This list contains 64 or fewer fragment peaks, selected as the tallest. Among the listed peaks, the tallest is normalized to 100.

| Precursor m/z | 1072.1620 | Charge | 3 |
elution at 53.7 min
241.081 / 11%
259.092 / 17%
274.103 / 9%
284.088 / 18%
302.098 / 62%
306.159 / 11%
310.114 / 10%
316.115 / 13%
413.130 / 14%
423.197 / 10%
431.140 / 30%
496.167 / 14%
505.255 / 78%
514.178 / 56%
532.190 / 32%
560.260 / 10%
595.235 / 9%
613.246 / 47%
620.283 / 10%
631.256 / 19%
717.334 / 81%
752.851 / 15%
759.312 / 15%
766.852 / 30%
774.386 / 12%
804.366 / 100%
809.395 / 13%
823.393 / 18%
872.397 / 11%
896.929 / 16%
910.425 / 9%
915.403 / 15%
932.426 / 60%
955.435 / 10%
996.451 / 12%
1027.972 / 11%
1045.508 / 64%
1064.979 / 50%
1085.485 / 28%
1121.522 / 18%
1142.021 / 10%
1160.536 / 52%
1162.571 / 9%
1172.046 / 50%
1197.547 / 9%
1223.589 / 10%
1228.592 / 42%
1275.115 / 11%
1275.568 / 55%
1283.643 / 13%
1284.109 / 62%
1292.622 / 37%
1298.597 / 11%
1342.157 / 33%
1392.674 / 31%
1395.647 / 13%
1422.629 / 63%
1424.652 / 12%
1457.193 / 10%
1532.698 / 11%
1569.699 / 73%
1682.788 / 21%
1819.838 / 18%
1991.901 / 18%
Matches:
#1 DGEETVQLTIHGDHLFFDDLQSPDAQMR (confidence 0.99)
Modified residues: none; Precursor error: -1.0 ppm; Protein match: Lipoprotein (MXAN_7333, Q1CVX7); Residues: 186-213; Protein's organism: Myxococcus xanthus; Neutral mass: 3213.464 Da
Matched peaks:
- y2, 306.16
- y4, 505.26
- y5, 620.28
- y6, 717.33
- y7, 804.37
- y8, 932.43
- y9, 1045.51
- y10, 1160.54
- y11, 1275.57
- y12, 1422.63
- y13, 1569.70
- y14, 1682.79
- y15, 1819.84
- y15²⁺, 910.43
- y17, 1991.90
- y17²⁺, 996.45
- y18²⁺, 1064.98
- y19²⁺, 1121.52
- y20²⁺, 1172.05
- y21²⁺, 1228.59
- y22²⁺, 1292.62
- y23²⁺, 1342.16
- y24²⁺, 1392.67
- y25²⁺, 1457.19
- b3, 302.10
- b4, 431.14
- b5, 532.19
- b6, 631.26
- b7, 759.31
- b8, 872.40
- b11, 1223.59
- b13, 1395.65
- b14, 1532.70
- b14²⁺, 766.85
- b15²⁺, 823.39
- b16²⁺, 896.93
- b18²⁺, 1027.97
- b19²⁺, 1085.49
- b20²⁺, 1142.02
- y8-NH3, 915.40
- y22-NH3²⁺, 1284.11
- b3-H2O, 284.09
- b4-H2O, 413.13
- b5-H2O, 514.18
- b6-H2O, 613.25
- b9-H2O, 955.44
- b21-NH3²⁺, 1197.55
- a3, 274.10
- internal-EE-H2O, 241.08
- internal-EE, 259.09
- internal-HGD, 310.11
- internal-GEE, 316.12
- internal-IHGD, 423.20

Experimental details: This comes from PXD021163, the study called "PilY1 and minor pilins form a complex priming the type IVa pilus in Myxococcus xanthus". The sample was taken from Myxococcus xanthus DK 1622. Sample conditions: strain: DK1622 derivative. Cleavage enzyme: trypsin. Recorded on Q Exactive.